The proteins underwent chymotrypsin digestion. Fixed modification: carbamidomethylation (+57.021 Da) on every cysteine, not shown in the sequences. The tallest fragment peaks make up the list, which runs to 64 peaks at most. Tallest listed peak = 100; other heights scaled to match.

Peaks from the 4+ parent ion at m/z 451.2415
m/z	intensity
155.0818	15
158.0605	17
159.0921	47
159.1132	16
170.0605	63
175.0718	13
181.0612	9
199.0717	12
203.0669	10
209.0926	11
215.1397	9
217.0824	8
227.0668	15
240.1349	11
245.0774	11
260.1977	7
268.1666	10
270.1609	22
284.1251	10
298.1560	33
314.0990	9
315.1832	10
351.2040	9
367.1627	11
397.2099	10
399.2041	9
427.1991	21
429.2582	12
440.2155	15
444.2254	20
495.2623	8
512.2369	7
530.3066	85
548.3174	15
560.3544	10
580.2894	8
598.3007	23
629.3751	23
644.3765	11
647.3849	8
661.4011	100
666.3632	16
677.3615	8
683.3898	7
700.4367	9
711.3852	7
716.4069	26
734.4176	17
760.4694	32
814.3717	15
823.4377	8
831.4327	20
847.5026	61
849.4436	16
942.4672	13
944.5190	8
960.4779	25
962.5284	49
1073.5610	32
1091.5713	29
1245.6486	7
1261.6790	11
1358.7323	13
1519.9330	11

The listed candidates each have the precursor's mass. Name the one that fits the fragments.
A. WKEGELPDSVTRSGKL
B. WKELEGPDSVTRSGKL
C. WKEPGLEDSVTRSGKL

The answer is WKEPGLEDSVTRSGKL, option C. How many b and y ions does each candidate match? 10 for A, 11 for B and 14 for C.

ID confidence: very strong
Fragment annotation: {"155.0818": "PG internal", "159.0921": "imm(W)", "159.1132": "y3^2", "175.0718": "DS-CO internal", "203.0669": "DS internal", "217.0824": "ED-CO internal", "227.0668": "ED-H2O internal", "245.0774": "ED internal", "260.1977": "y2", "268.1666": "PGL internal", "284.1251": "EPG internal", "298.1560": "b2-NH3", "315.1832": "b2", "397.2099": "EPGL internal", "427.1991": "b3-NH3", "429.2582": "RSGK internal", "444.2254": "b3", "512.2369": "PGLED internal", "560.3544": "y5", "580.2894": "b5-H2O", "598.3007": "b5", "644.3765": "y6-NH3", "661.4011": "y6", "683.3898": "a6", "711.3852": "b6", "760.4694": "y7", "847.5026": "y8", "944.5190": "y9-H2O", "962.5284": "y9", "1073.5610": "y10-H2O", "1091.5713": "y10", "1261.6790": "y12", "1358.7323": "y13"}